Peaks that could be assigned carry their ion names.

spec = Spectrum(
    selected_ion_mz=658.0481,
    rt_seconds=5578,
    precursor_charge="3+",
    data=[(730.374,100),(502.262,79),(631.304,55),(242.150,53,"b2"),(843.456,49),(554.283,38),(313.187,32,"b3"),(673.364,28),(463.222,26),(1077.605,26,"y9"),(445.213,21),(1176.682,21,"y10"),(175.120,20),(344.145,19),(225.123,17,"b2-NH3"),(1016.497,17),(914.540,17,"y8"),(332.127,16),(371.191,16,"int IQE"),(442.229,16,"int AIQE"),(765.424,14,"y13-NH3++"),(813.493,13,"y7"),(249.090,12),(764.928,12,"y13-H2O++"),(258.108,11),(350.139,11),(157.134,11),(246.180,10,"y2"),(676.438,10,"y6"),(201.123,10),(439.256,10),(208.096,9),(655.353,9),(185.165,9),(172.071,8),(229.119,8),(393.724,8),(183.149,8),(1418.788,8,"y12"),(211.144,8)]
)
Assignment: LQAIQEIVYTHFLGLVK (prob. 99%)
Theoretical neutral mass: 1971.1193 Da
Precursor mass error: +1.6 ppm
Matched intensity: 31%
Residues whose order the peaks leave open: L1-Q2, I4-Q5, E6-I7, F12-L15, V16-K17

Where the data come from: The protein sample was treated with trypsin for digestion. Measured on Q Exactive HF-X (HCD).